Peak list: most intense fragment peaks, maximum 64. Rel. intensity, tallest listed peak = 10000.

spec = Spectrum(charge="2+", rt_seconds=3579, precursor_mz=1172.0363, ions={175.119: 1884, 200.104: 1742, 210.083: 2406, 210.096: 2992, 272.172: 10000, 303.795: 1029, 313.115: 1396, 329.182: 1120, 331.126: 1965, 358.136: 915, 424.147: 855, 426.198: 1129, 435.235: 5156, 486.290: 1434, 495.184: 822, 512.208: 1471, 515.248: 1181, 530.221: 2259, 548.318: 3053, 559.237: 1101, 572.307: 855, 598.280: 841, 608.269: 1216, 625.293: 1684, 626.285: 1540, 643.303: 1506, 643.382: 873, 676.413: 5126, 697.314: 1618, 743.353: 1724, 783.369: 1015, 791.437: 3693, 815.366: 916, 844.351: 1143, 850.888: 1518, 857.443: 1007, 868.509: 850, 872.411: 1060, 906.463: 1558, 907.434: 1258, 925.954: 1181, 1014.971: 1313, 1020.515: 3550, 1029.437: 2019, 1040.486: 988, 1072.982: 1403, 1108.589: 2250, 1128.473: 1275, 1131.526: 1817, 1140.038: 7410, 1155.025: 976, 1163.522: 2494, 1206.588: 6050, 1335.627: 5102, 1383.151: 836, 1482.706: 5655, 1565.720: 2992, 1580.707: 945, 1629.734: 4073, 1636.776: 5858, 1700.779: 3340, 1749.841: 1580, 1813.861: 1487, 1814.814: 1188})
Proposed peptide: AQDNTLAM(+15.99)FEWNDDKLYPR
P(correct): 0.99
Elemental formula: C103H151N27O34S | Calculated monoisotopic mass: 2342.0637 Da | Mass error: -2.4 ppm | Matched intensity: 71% | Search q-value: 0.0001 | Termini: one end was not made by the enzyme | Order not fixed by the main ion series: A1-Q2, N4-T5
Fragment matches:
* 175.12 = y1
* 200.10 = b2
* 272.17 = y2
* 313.12 = internal DNT-H2O
* 329.18 = internal NTL
* 331.13 = internal DNT
* 358.14 = internal QDN
* 435.24 = y3
* 512.21 = b5-H2O
* 530.22 = b5
* 548.32 = y4
* 625.29 = b6-H2O
* 626.29 = b6-NH3
* 643.30 = b6
* 676.41 = y5
* 697.31 = b7-NH3
* 783.37 = y12-CH4SO++
* 791.44 = y6
* 815.37 = y12++
* 844.35 = b8-NH3
* 850.89 = y13++
* 906.46 = y7
* 907.43 = y14++
* 1014.97 = y16++
* 1020.52 = y8
* 1140.04 = parent-CH4SO++
* 1163.52 = parent-NH3++
* 1206.59 = y9
* 1335.63 = y10
* 1482.71 = y11
* 1629.73 = y12
* 1636.78 = y13-CH4SO
* 1700.78 = y13
* 1813.86 = y14

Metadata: The sample under study is from Actinia fragacea. The sample: extract: SDT buffer protein extract, trypsin digest. The protein sample was treated with trypsin for digestion. Tandem mass spectra were obtained on Q Exactive HF by means of HCD fragmentation.